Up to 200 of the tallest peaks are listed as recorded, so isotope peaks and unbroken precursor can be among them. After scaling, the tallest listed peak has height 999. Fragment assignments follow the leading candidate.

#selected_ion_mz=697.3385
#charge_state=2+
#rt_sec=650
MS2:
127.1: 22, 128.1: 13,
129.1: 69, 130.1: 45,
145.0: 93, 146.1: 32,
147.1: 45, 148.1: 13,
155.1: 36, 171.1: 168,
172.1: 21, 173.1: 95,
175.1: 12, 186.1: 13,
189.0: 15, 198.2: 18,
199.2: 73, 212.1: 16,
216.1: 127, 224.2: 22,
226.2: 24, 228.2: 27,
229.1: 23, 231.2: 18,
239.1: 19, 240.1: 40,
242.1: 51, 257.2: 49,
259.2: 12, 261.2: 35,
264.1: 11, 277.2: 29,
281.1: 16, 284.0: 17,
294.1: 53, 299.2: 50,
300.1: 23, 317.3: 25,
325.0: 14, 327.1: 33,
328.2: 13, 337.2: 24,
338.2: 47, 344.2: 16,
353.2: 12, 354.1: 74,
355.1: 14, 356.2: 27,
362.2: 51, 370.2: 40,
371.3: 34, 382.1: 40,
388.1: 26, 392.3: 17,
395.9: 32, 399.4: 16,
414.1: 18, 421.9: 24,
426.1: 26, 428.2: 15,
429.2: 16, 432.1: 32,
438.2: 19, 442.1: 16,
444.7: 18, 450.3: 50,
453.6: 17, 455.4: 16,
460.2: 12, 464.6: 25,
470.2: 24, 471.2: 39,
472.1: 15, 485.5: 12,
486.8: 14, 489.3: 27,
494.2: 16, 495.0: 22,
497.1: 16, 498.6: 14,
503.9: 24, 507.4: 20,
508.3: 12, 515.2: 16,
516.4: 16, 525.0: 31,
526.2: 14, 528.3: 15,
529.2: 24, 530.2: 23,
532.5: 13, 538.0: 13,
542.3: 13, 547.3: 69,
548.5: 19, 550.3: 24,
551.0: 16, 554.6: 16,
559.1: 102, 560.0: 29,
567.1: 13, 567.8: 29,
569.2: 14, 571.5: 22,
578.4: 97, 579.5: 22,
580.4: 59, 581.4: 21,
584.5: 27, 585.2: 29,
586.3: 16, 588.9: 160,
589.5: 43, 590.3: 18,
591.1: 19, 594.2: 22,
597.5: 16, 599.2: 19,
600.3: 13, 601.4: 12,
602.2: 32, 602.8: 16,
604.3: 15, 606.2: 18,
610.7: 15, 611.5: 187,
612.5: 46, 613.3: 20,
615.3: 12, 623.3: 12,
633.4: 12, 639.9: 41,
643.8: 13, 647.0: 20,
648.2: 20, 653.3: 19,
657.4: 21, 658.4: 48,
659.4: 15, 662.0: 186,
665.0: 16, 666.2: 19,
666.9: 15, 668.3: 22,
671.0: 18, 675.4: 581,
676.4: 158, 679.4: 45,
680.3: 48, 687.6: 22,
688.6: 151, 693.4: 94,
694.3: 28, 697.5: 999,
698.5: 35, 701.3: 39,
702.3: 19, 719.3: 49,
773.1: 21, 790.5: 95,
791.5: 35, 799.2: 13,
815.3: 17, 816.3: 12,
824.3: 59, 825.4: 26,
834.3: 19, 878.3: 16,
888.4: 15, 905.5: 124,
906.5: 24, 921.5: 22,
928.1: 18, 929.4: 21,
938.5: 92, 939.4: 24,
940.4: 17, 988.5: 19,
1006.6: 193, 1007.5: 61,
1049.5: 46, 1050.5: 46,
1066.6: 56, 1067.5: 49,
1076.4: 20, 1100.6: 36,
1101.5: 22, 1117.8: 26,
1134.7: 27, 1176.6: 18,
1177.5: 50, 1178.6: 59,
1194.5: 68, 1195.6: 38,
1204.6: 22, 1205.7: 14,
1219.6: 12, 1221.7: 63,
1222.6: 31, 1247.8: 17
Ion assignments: {"147.1": "y1", "294.1": "y2", "450.3": "y3", "578.4": "y4", "675.4": "y5", "790.5": "y6", "905.5": "y7", "1006.6": "y8", "1221.7": "y10", "611.5": "y10^2+", "662.0": "y11^2+", "173.1": "b2", "489.3": "b5", "604.3": "b6", "719.3": "b7", "1100.6": "b10", "129.1": "y1-H2O", "658.4": "y5-NH3", "988.5": "y8-H2O", "155.1": "b2-H2O", "242.1": "b3-H2O", "370.2": "b4-H2O", "471.2": "b5-H2O", "701.3": "b7-H2O", "145.0": "a2", "688.6": "p-H2O^2+", "472.1": "b5-H2O isotope", "579.5": "y4 isotope", "659.4": "y5-NH3 isotope", "676.4": "y5 isotope", "791.5": "y6 isotope", "906.5": "y7 isotope", "1007.5": "y8 isotope", "1101.5": "b10 isotope", "1222.6": "y10 isotope"}
Putative IDs:
1. ATSQTDDPQRFK (99%)
Modified residues: none; Formula: C58H92N18O22; Error: -0.7 ppm; Matched intensity: 34%; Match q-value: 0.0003; Protein match: Ribosome maturation factor RimM (rimM, B8I7T4); Residues: 22-33; Protein's organism: Ruminiclostridium cellulolyticum; Order not shown by the fragments: S3-Q4

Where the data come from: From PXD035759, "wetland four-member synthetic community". Sample details: organism: Ruminiclostridium cellulolyticum + Desulfovibrio vulgaris + Methanospirillum hungatei + Methanosaeta concilii; strain: H10 + Hildenborough + JF-1 + GP6; material: cells (quad-culture cell pellet); medium: modified VM medium with 10 g/L cellulose. Protease: trypsin. Fragment spectra were generated by HCD and measured on LTQ Orbitrap Elite. Low-resolution MS/MS; allow 0.5 m/z on fragment masses.